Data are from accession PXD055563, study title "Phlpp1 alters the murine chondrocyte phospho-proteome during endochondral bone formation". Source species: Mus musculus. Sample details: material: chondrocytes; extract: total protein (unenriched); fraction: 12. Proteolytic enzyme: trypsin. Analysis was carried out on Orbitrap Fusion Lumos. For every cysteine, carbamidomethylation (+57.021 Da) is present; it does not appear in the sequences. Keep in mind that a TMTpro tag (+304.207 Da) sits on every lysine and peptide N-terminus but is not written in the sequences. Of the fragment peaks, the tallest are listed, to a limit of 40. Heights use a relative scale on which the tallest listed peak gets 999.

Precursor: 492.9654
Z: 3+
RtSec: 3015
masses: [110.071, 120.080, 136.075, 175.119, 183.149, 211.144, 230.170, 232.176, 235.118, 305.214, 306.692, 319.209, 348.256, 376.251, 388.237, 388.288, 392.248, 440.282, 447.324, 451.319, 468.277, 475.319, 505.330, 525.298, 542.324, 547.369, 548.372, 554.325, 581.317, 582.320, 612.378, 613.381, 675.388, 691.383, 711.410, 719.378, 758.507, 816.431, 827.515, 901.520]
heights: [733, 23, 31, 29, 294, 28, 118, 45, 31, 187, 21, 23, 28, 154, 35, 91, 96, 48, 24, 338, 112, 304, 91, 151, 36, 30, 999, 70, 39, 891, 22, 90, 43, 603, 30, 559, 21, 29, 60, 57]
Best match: YGGHPIPK, 0.99
Modified residues: only the fixed ones | Formula: C57[13C]14H111N13[15N]4O16 | Calculated mass: 1475.8746 Da | Error: -0.1 ppm | Bond coverage: 7 of 7 | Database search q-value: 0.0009 | Neutral mass: 1475.874 Da | Residues whose order the peaks leave open: none
Peak labels: 110.071 = immonium H, 136.075 = immonium Y, 183.149 = internal PI-CO, 211.144 = internal PI, 235.118 = internal HP, 305.214 = tag ion, 440.282 = a1+, 451.319 = y1+, 468.277 = b1+, 525.298 = b2+, 548.372 = y2+, 554.325 = a3+, 582.320 = b3+, 691.383 = a4+, 719.378 = b4+, 758.507 = y4+, 816.431 = b5+